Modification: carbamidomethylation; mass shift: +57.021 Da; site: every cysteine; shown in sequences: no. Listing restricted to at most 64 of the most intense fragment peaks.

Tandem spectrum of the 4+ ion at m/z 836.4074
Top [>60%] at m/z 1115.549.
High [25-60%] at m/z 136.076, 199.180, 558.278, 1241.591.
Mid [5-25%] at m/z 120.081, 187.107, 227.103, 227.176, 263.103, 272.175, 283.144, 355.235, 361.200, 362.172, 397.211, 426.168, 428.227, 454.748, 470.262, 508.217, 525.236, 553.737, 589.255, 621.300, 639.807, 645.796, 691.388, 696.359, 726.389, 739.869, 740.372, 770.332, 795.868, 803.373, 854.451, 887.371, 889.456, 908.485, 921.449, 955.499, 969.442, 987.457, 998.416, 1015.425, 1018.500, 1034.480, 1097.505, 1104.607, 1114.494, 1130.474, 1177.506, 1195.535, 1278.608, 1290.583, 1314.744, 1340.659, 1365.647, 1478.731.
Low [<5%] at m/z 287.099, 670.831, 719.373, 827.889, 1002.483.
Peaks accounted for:
| m/z | ion |
|---|---|
| 120.081 | Imm-F |
| 136.076 | Imm-Y |
| 199.180 | a2 |
| 227.103 | PE internal |
| 227.176 | b2 |
| 263.103 | FD internal |
| 287.099 | GGGD internal |
| 355.235 | b3 |
| 362.172 | FDV internal |
| 426.168 | YFD internal |
| 428.227 | y4 |
| 525.236 | DVYF internal |
| 558.278 | y10++ |
| 621.300 | b13++ |
| 639.807 | y11++ |
| 670.831 | b14++ |
| 691.388 | b7 |
| 726.389 | y7 |
| 739.869 | y13++ |
| 740.372 | y13++ 13C |
| 854.451 | b8 |
| 889.456 | y8 |
| 955.499 | b9 |
| 1018.500 | y9 |
| 1115.549 | y10 |
| 1241.591 | b13 |
| 1278.608 | y11 |
| 1340.659 | b14 |
| 1365.647 | y12 |
| 1478.731 | y13 |
Peptide candidates:
1. LIQAGHAYTGGGDVYFDVLSYPEYGQLSGHK (confidence 0.99)
Formula: C153H220N38O47
Monoisotopic mass: 3341.5993 Da
Mass error: +0.4 ppm
Matched intensity: 65%
Bond coverage: 15 of 30
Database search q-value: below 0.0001
Protein's organism: Mycobacterium tuberculosis
Measured neutral mass: 3341.600 Da

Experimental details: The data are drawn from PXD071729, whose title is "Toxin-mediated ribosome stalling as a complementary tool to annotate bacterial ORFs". The sample under study is from Mycobacterium tuberculosis H37Rv. For digestion, trypsin was used. Spectra from Orbitrap Eclipse.